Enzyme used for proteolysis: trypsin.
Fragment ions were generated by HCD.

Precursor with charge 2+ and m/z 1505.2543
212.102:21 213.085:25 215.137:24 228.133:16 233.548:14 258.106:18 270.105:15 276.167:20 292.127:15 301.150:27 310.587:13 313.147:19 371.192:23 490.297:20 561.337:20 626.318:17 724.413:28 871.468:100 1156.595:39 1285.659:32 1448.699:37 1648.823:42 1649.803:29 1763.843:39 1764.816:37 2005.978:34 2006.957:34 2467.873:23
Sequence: TLSSTAQTTIEIDSLYEGIDFYATITR, probability 90%
Modifications: none
Formula: C133H209N31O48
Cleavages seen: 12 of 26
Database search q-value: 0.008
Precursor neutral mass: 3008.494 Da
Residues the ladder does not order: T1-L2, S3-I10, E11-I12, L15-Y16, G18-D20, T24-I25, T26-R27
Assignments:
mz,ion
215.137,b2
276.167,y2
301.150,TAQ internal
371.192,b4-H2O
490.297,y4
561.337,y5
724.413,y6
871.468,y7
1156.595,y10
1285.659,y11
1448.699,b14
1648.823,y14
1763.843,y15
2005.978,y17
2006.957,b19-NH3